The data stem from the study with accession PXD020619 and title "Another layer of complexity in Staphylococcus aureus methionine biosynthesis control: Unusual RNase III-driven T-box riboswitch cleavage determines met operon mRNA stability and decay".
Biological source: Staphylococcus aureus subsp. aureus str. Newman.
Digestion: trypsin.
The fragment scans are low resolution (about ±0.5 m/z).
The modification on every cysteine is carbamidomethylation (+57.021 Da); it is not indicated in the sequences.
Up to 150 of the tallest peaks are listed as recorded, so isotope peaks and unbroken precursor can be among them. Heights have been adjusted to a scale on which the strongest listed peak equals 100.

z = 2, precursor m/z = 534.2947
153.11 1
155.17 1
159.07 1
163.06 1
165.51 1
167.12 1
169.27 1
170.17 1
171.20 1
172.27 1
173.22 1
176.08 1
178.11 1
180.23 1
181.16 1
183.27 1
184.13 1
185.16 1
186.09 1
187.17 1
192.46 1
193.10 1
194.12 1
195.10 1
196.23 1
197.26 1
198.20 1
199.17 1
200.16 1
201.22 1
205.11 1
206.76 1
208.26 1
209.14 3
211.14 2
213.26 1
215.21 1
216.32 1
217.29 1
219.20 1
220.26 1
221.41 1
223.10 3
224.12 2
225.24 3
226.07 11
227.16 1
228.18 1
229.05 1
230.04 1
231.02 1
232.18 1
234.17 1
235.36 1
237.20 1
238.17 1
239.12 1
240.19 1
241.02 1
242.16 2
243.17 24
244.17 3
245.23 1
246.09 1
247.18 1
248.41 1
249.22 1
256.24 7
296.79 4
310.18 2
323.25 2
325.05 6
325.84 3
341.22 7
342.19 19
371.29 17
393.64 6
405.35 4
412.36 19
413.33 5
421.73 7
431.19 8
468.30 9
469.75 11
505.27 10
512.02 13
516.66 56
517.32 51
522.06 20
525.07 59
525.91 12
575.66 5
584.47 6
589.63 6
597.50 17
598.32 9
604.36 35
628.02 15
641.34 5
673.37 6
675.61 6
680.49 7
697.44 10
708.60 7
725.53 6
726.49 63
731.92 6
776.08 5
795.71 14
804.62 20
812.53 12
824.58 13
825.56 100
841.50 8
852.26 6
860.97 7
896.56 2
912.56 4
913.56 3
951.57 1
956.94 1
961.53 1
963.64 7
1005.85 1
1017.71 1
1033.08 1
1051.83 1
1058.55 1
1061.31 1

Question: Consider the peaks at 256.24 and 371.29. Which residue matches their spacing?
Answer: Observed difference: 115.05. Matching residue: aspartate (D). Residue mass: 115.03.

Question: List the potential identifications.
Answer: NQVELLDTK(+8.01)
Estimated confidence: firm, 99%

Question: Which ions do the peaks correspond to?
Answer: 825.56 = y7; 726.49 = y6; 525.07 = prec-H2O++; 243.17 = b2; 342.19 = b3; 597.50 = y5; 371.29 = y3; 812.53 = b7; 226.07 = b2-NH3; 697.44 = b6; 468.30 = y8-H2O++; 256.24 = y2; 708.60 = y6-H2O; 680.49 = b6-NH3; 584.47 = b5; 913.56 = b8; 225.24 = b2-H2O

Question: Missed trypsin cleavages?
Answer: Zero missed sites.

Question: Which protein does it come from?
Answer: Aspartyl/glutamyl-tRNA(Asn/Gln) amidotransferase subunit B (gatB, A6QIC7), residues 355 to 363.

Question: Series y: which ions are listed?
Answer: y2, y3, y5, y6 and y7.